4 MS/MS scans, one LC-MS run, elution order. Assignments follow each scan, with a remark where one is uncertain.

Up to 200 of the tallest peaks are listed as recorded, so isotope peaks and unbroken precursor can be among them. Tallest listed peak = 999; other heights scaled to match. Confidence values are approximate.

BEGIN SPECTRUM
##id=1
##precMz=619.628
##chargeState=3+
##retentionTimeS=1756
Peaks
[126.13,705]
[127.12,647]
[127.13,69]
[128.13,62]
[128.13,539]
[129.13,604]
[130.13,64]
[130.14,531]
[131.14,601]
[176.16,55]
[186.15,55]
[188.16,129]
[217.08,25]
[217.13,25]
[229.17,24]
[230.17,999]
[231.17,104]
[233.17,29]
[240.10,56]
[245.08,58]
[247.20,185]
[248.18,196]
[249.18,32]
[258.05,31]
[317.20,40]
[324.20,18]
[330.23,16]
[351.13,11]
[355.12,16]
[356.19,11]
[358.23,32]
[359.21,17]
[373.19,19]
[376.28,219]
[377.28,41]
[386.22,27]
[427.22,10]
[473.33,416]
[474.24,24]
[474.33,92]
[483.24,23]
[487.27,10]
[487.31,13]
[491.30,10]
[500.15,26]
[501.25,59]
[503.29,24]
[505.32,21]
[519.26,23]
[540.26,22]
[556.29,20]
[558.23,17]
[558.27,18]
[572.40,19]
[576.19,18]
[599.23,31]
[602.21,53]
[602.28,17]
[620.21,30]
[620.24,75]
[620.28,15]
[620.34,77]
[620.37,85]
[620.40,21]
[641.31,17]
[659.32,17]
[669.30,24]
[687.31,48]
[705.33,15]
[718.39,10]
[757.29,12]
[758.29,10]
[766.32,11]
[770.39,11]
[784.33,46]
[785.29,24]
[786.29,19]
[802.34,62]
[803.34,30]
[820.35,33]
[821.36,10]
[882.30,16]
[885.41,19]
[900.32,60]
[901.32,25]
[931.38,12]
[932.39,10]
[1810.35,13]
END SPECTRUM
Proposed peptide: [+229.1629]-SS[+79.9663]DGEDEQQVPK[+229.1629] (confidence 98%)
Molecular formula: C68[13C]8H124N17[15N]2O32P | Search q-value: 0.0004 | Stretches of unproven order: S2-D3, G4-E5, E7-Q9
Ion assignments:
m/z 376.28: y(1)
m/z 473.33: y(2)
m/z 572.40: y(3)
m/z 317.20: b(1)
m/z 599.23: b(3)
m/z 785.29: b(5)
m/z 900.32: b(6)
m/z 386.22: b(2)-H3PO4
m/z 501.25: b(3)-H3PO4
m/z 558.27: b(4)-H3PO4
m/z 687.31: b(5)-H3PO4
m/z 802.34: b(6)-H3PO4
m/z 882.30: b(6)-H2O
m/z 931.38: b(7)-H3PO4
m/z 757.29: a(5)
m/z 356.19: int. QQV
m/z 230.17: intact tag
m/z 126.13: reporter
m/z 127.12: reporter
m/z 127.13: reporter
m/z 128.13: reporter
m/z 128.13: reporter
m/z 129.13: reporter
m/z 130.13: reporter
m/z 130.14: reporter
m/z 131.14: reporter
m/z 231.17: intact tag M+1
m/z 377.28: y(1) M+1
m/z 474.33: y(2) M+1
m/z 786.29: b(5) M+1
m/z 803.34: b(6)-H3PO4 M+1
m/z 901.32: b(6) M+1
m/z 932.39: b(7)-H3PO4 M+1

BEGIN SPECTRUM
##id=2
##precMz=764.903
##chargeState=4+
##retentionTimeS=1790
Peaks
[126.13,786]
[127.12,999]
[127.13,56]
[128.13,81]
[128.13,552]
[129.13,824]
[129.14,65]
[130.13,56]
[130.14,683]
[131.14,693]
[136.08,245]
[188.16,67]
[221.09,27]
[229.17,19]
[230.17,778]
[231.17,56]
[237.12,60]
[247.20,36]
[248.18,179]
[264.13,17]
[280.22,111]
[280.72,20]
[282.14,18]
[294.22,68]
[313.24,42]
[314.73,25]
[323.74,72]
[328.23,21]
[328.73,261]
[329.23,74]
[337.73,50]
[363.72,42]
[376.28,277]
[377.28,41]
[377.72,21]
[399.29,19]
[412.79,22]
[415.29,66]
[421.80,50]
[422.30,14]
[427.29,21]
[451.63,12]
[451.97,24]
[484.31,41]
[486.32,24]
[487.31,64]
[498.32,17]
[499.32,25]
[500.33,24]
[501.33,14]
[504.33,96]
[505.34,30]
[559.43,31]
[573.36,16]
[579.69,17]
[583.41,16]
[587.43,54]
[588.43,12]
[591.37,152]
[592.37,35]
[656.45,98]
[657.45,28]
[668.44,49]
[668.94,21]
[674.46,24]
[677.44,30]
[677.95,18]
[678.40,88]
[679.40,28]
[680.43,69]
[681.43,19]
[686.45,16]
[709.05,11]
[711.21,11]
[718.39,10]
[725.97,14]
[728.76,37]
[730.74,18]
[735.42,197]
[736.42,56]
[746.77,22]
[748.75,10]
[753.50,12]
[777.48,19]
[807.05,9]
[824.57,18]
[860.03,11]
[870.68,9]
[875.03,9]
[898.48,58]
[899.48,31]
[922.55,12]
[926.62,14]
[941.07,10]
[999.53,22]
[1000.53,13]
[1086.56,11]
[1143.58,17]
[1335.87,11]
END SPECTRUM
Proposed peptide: [+229.1629]-K[+229.1629]S[+79.9663]PVGK[+229.1629]SPPS[+79.9663]TGSTYGSSQK[+229.1629] (confidence 40%); else [+229.1629]-K[+229.1629]SPVGK[+229.1629]S[+79.9663]PPS[+79.9663]TGSTYGSSQK[+229.1629] (confidence 20%); else [+229.1629]-K[+229.1629]S[+79.9663]PVGK[+229.1629]SPPST[+79.9663]GSTYGSSQK[+229.1629] (confidence 20%); else [+229.1629]-K[+229.1629]SPVGK[+229.1629]S[+79.9663]PPST[+79.9663]GSTYGSSQK[+229.1629] (confidence 10%)
Localization is not certain.
Ion assignments (top candidate):
m/z 376.28: y(1)
m/z 504.33: y(2)
m/z 591.37: y(3)
m/z 678.40: y(4)
m/z 735.42: y(5)
m/z 898.48: y(6)
m/z 999.53: y(7)
m/z 1086.56: y(8)
m/z 1143.58: y(9)
m/z 587.43: b(1)
m/z 294.22: b(1)++
m/z 377.72: b(2)++
m/z 486.32: y(2)-H2O
m/z 487.31: y(2)-NH3
m/z 573.36: y(3)-H2O
m/z 718.39: y(5)-NH3
m/z 656.45: b(2)-H3PO4
m/z 328.73: b(2)-H3PO4++
m/z 753.50: b(3)-H3PO4
m/z 677.44: b(7)-H3PO4++
m/z 725.97: b(8)-H3PO4++
m/z 559.43: a(1)
m/z 221.09: int. YG
m/z 264.13: int. SPP-H2O
m/z 282.14: int. SPP
m/z 415.29: int. GK[+229.1629]
m/z 136.08: immonium Y
m/z 230.17: intact tag
m/z 126.13: reporter
m/z 127.12: reporter
m/z 127.13: reporter
m/z 128.13: reporter
m/z 128.13: reporter
m/z 129.13: reporter
m/z 129.14: reporter
m/z 130.13: reporter
m/z 130.14: reporter
m/z 131.14: reporter
m/z 231.17: intact tag M+1
m/z 329.23: b(2)-H3PO4++ M+1
m/z 377.28: y(1) M+1
m/z 505.34: y(2) M+1
m/z 588.43: b(1) M+1
m/z 592.37: y(3) M+1
m/z 657.45: b(2)-H3PO4 M+1
m/z 677.95: b(7)-H3PO4++ M+1
m/z 679.40: y(4) M+1
m/z 736.42: y(5) M+1
m/z 899.48: y(6) M+1
m/z 1000.53: y(7) M+1

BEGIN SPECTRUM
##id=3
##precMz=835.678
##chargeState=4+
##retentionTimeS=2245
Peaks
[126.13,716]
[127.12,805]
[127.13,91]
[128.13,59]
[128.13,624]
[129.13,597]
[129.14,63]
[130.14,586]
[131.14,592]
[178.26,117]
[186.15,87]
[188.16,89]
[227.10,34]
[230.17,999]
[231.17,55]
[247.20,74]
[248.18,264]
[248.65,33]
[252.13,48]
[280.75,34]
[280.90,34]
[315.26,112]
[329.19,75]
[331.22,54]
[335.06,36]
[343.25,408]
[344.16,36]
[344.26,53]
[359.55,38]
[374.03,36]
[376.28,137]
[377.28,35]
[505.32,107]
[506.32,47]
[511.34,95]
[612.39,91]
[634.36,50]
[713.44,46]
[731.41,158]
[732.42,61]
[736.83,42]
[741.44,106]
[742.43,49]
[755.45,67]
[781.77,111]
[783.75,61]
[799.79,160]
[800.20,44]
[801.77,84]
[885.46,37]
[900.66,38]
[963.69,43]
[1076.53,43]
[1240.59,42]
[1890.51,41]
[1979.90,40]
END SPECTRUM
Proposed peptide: [+229.1629]-IPATEQTNQVIEK[+229.1629]AS[+79.9663]DSEEPEEK[+229.1629] (confidence 55%); else [+229.1629]-IPATEQT[+79.9663]NQVIEK[+229.1629]ASDSEEPEEK[+229.1629] (confidence 30%)
Localization is not certain.
Ion assignments (top candidate):
m/z 376.28: y(1)
m/z 505.32: y(2)
m/z 634.36: y(3)
m/z 731.41: y(4)
m/z 1076.53: y(7)
m/z 343.25: b(1)
m/z 511.34: b(3)
m/z 612.39: b(4)
m/z 741.44: b(5)
m/z 315.26: a(1)
m/z 713.44: a(5)
m/z 344.16: int. QTN
m/z 230.17: intact tag
m/z 126.13: reporter
m/z 127.12: reporter
m/z 127.13: reporter
m/z 128.13: reporter
m/z 128.13: reporter
m/z 129.13: reporter
m/z 129.14: reporter
m/z 130.14: reporter
m/z 131.14: reporter
m/z 231.17: intact tag M+1
m/z 344.26: b(1) M+1
m/z 377.28: y(1) M+1
m/z 506.32: y(2) M+1
m/z 732.42: y(4) M+1
m/z 742.43: b(5) M+1

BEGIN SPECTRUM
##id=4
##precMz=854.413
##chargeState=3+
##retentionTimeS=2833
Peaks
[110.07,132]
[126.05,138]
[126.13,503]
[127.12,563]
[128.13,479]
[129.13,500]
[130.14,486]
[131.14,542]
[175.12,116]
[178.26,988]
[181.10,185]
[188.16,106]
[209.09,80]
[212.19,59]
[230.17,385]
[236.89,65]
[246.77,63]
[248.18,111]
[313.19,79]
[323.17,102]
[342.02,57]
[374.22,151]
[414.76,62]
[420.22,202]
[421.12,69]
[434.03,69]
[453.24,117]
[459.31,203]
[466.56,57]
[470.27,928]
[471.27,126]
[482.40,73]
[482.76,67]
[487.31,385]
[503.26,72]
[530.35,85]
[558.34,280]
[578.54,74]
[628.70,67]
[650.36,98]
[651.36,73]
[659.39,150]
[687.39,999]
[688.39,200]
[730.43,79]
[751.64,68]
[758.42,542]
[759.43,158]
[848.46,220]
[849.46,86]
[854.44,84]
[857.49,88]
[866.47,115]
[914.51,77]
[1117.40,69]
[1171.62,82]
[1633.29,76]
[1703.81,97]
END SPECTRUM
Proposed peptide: [+229.1629]-GSLAEAVGS[+79.9663]PPPAAT[+79.9663]PTPTPPTR (confidence 55%); else [+229.1629]-GSLAEAVGS[+79.9663]PPPAATPTPT[+79.9663]PPTR (confidence 20%); else [+229.1629]-GSLAEAVGS[+79.9663]PPPAATPT[+79.9663]PTPPTR (confidence 10%); else [+229.1629]-GSLAEAVGSPPPAAT[+79.9663]PTPT[+79.9663]PPTR (confidence 5%)
Localization is not certain.
Ion assignments (top candidate):
m/z 175.12: y(1)
m/z 470.27: y(4)
m/z 866.47: y(8)
m/z 374.22: b(2)
m/z 487.31: b(3)
m/z 558.34: b(4)
m/z 687.39: b(5)
m/z 758.42: b(6)
m/z 857.49: b(7)
m/z 914.51: b(8)
m/z 453.24: y(4)-NH3
m/z 650.36: y(6)-H2O
m/z 848.46: y(8)-H2O
m/z 459.31: a(3)
m/z 530.35: a(4)
m/z 659.39: a(5)
m/z 730.43: a(6)
m/z 230.17: intact tag
m/z 126.13: reporter
m/z 127.12: reporter
m/z 128.13: reporter
m/z 129.13: reporter
m/z 130.14: reporter
m/z 131.14: reporter
m/z 471.27: y(4) M+1
m/z 651.36: y(6)-H2O M+1
m/z 688.39: b(5) M+1
m/z 759.43: b(6) M+1
m/z 849.46: y(8)-H2O M+1

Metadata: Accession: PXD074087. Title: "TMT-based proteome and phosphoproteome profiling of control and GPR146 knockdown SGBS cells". The sample under study is from Homo sapiens. Sample conditions: strain: SGBS; material: preadipocyte cells; extract: TiO2-enriched phosphopeptides; multiplexed conditions: control and GPR146 knockdown, 3 replicates each. The sample was digested using trypsin. Fragmentation: HCD; instrument: Orbitrap Fusion Lumos.